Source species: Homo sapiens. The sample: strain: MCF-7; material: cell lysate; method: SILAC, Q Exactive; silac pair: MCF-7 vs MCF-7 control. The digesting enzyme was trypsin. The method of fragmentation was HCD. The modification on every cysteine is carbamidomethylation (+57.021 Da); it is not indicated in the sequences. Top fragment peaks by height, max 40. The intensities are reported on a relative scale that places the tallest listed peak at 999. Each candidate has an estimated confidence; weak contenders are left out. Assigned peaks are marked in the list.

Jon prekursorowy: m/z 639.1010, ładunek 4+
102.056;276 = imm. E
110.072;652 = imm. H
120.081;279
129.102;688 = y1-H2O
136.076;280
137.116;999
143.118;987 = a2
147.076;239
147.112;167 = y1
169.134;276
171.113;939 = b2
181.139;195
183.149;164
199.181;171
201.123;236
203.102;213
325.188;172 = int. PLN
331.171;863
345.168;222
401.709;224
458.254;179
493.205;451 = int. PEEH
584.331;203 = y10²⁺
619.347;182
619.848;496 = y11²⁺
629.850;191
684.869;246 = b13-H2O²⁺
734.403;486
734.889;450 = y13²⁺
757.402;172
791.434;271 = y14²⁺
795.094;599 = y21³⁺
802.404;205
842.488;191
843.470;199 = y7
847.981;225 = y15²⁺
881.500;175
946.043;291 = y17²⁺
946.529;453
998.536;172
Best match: VAPEEHPVLLTEAPLNPKAN[+0.9840]REK
Estimated confidence: 50%
Not ruled out: VAPEEHPVLLTEAPLN[+0.9840]PKANREK, 40%
The fragments leave the site open.
Neutral mass: 2552.375 Da